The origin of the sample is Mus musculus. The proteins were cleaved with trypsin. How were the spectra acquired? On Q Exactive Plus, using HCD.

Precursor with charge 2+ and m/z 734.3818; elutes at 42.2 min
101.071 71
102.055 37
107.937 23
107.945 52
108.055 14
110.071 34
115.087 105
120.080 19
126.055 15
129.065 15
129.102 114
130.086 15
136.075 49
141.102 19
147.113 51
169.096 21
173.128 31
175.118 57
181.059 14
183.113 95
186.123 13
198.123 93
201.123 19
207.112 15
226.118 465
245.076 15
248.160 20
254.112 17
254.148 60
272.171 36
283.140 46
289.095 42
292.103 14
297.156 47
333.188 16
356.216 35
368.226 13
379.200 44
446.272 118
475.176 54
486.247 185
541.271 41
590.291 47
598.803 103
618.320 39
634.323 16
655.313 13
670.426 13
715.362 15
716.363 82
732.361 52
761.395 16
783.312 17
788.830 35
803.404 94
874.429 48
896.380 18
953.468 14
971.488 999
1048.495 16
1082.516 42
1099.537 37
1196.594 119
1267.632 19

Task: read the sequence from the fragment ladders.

For precursor m/z 734.3818 and charge 2+: neutral mass 1466.749 Da.

Starting from water plus a proton (19.018), the y series reads from the C-terminus:
y1 175.118: +156.100 = R
y3 333.188: +158.070 = tentatively A + S, or G + T, order unknown
y4 446.272: +113.084 = L/I
y6 618.320: +172.048 = tentatively D + G, order unknown
y7 732.361: +114.041 = N
y8 803.404: +71.043 = A
y9 874.429: +71.025 = A
y10 971.488: +97.059 = P
y11 1099.537: +128.049 = Q
y12 1196.594: +97.057 = P
y13 1267.632: +71.038 = A
The gap from the last y ion to the whole peptide (MH+) is 200.12, which corresponds to tentatively L/I + S, or T + V, order unknown

So far the sequence reads [200.12 Da]APQPAAN[172.048 Da]L[158.070 Da]R, with masses in place of the unread parts. Any L could be I.

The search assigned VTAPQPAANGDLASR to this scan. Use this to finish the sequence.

- VT: calculated 200.116, observed 200.12
- GD: calculated 172.048, observed 172.048
- AS: calculated 158.069, observed 158.070
Peptide mass: 1466.748 Da (calculated).

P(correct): 99%
Peak identities: 971.488: y_10, 226.118: int(PQ), 486.247: y_10++, 1196.594: y_12, 446.272: y_4, 598.803: y_12++, 183.113: b_2-H2O, 803.404: y_8, 198.123: int(PQ-CO), 101.071: imm. Q, 254.148: b_3-H2O, 175.118: y_1, 732.361: y_7, 874.429: y_9, 297.156: int(APQ), 590.291: y_12-NH3++, 1082.516: y_11-NH3, 541.271: y_11-H2O++, 618.320: y_6, 1099.537: y_11, 173.128: a_2, 169.096: int(AP), 141.102: int(AP-CO), 201.123: b_2, 1267.632: y_13, 333.188: y_3, 634.323: y_13++, 953.468: y_10-H2O